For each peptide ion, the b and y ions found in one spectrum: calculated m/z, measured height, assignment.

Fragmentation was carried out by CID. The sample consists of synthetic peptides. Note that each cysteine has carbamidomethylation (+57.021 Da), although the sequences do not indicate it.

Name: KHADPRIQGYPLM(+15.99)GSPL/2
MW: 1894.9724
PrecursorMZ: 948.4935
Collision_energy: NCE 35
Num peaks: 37
266.161 1 b2
337.198 1 b3
373.208 1 y4
452.225 42 b4
473.764 1 b8 2+
502.275 3 b9 2+
520.244 1 y5
549.278 1 b5
632.333 1 b11 2+
633.328 1 y6
674.358 1 y12 2+
688.875 2 b12 2+
705.379 2 b6
722.884 1 y13 2+
730.380 13 y7
762.393 6 b13 2+
780.398 1 y14 2+
790.904 3 b14 2+
818.463 5 b7
834.420 15 b15 2+
882.946 11 b16 2+
884.446 36 y16 2+
893.444 3 y8
1003.543 1 b9
1078.524 1 y10
1166.607 15 b10
1191.608 1 y11
1263.659 1 b11
1347.709 1 y12
1376.743 2 b12
1444.762 100 y13
1523.779 1 b13
1559.789 2 y14
1580.800 1 b14
1630.826 3 y15
1667.832 3 b15
1767.885 1 y16

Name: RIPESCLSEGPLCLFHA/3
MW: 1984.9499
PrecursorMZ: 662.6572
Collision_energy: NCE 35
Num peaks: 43
227.114 12 y2
244.137 1 y4 2+
270.192 7 b2
292.164 1 b5 2+
324.152 2 y5 2+
367.245 1 b3
372.179 5 b6 2+
374.182 18 y3
428.721 16 b7 2+
429.221 65 y7 2+
457.731 61 y8 2+
472.237 39 b8 2+
487.266 26 y4
496.288 4 b4
522.253 21 y9 2+
536.758 52 b9 2+
565.269 85 b10 2+
565.769 100 y10 2+
583.320 4 b5
613.795 26 b11 2+
622.311 6 y11 2+
647.297 36 y5
670.337 5 b12 2+
702.326 1 y12 2+
743.350 14 b6
745.842 3 y13 2+
750.353 37 b13 2+
760.381 6 y6
806.895 45 b14 2+
810.363 1 y14 2+
856.435 27 b7
857.434 90 y7
914.455 64 y8
915.432 34 y16 2+
943.467 10 b8
948.958 1 b16 2+
1043.498 14 y9
1072.509 21 b9
1129.531 20 b10
1130.530 28 y10
1226.583 1 b11
1243.614 1 y11
1339.667 1 b12

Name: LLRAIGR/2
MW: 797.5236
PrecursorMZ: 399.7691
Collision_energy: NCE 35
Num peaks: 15
175.119 100 y1
227.175 17 b2
232.140 1 y2
284.202 3 b5 2+
286.685 20 y5 2+
312.713 1 b6 2+
343.227 19 y6 2+
345.224 1 y3
383.277 37 b3
416.262 3 y4
454.314 1 b4
567.398 1 b5
572.363 16 y5
624.419 26 b6
685.447 1 y6

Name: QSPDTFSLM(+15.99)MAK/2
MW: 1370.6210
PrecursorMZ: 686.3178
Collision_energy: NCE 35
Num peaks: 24
216.098 5 b2
218.150 3 y2
313.151 1 b3
349.190 8 y3
422.209 1 y7 2+
428.178 1 b4
472.733 2 y8 2+
496.226 17 y4
529.225 2 b5
530.246 3 y9 2+
578.772 100 y10 2+
609.310 13 y5
622.289 6 y11 2+
696.342 57 y6
763.326 1 b7
843.410 39 y7
876.410 1 b8
944.458 13 y8
1023.445 1 b9
1059.485 3 y9
1154.486 3 b10
1156.538 49 y10
1225.523 8 b11
1243.570 1 y11

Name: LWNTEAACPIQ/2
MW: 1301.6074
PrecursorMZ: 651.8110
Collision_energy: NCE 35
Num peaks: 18
260.160 3 y2
300.171 1 b2
357.213 57 y3
414.214 2 b3
515.261 4 b4
517.244 100 y4
588.281 26 y5
644.304 3 b5
659.318 13 y6
715.341 20 b6
786.378 60 b7
788.361 7 y7
889.408 4 y8
946.409 66 b8
1003.451 1 y9
1043.462 4 b9
1156.546 56 b10
1189.531 1 y10

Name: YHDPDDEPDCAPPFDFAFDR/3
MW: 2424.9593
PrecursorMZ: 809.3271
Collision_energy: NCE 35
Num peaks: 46
290.146 1 y2
301.130 1 b2
314.622 1 b5 2+
328.164 1 y5 2+
372.135 1 b6 2+
416.156 1 b3
436.656 1 b7 2+
437.214 1 y3
459.211 1 y7 2+
485.183 1 b8 2+
507.738 3 y8 2+
508.251 3 y4
513.209 1 b4
542.696 1 b9 2+
556.264 100 y9 2+
591.783 4 y10 2+
622.712 2 b10 2+
628.236 1 b5
655.320 2 y5
658.230 29 b11 2+
671.798 2 y11 2+
706.757 8 b12 2+
729.311 1 y12 2+
743.263 4 b6
755.283 2 b13 2+
770.347 4 y6
777.838 19 y13 2+
828.817 2 b14 2+
842.359 2 y14 2+
872.306 7 b7
886.331 3 b15 2+
917.415 3 y7
957.386 1 y16 2+
969.358 1 b8
995.383 2 b17 2+
1014.468 10 y8
1063.426 1 y18 2+
1068.918 1 b18 2+
1084.385 2 b9
1111.521 37 y9
1182.558 2 y10
1244.416 2 b10
1315.453 27 b11
1342.589 1 y11
1412.506 1 b12
1457.615 1 y12

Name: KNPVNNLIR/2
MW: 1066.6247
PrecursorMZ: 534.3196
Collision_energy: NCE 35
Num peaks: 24
175.119 3 y1
243.145 7 b2
258.169 1 y4 2+
277.158 1 b5 2+
288.203 2 y2
315.190 1 y5 2+
334.180 1 b6 2+
340.198 1 b3
364.724 1 y6 2+
390.722 1 b7 2+
401.287 2 y3
413.251 14 y7 2+
439.266 1 b4
447.264 1 b8 2+
470.272 28 y8 2+
515.330 4 y4
553.309 1 b5
629.373 12 y5
667.352 1 b6
728.441 4 y6
780.436 1 b7
825.494 100 y7
893.520 3 b8
939.537 34 y8

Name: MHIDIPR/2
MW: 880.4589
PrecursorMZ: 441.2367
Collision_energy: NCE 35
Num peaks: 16
175.119 1 y1
249.112 1 b4 2+
269.107 76 b2
272.172 5 y2
305.655 1 b5 2+
307.187 1 y5 2+
354.181 1 b6 2+
375.716 44 y6 2+
382.191 23 b3
385.256 20 y3
497.218 12 b4
500.283 31 y4
610.302 4 b5
613.367 100 y5
707.354 1 b6
750.426 8 y6

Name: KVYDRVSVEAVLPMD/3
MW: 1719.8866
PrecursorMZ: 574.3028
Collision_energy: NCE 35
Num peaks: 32
196.121 1 b3 2+
228.171 1 b2
265.085 2 y2
362.138 43 y3
381.219 1 b6 2+
391.234 1 b3
474.269 3 b8 2+
475.222 7 y4
506.261 3 b4
574.291 1 y5
574.309 1 b10 2+
608.324 1 y11 2+
623.843 12 b11 2+
645.328 1 y6
662.362 3 b5
680.385 100 b12 2+
728.912 10 b13 2+
747.369 4 y13 2+
761.430 2 b6
774.370 2 y7
794.432 83 b14 2+
796.903 9 y14 2+
848.462 1 b7
873.439 1 y8
947.531 1 b8
960.471 1 y9
1059.539 1 y10
1076.573 1 b9
1147.611 1 b10
1215.640 1 y11
1246.679 1 b11
1359.763 1 b12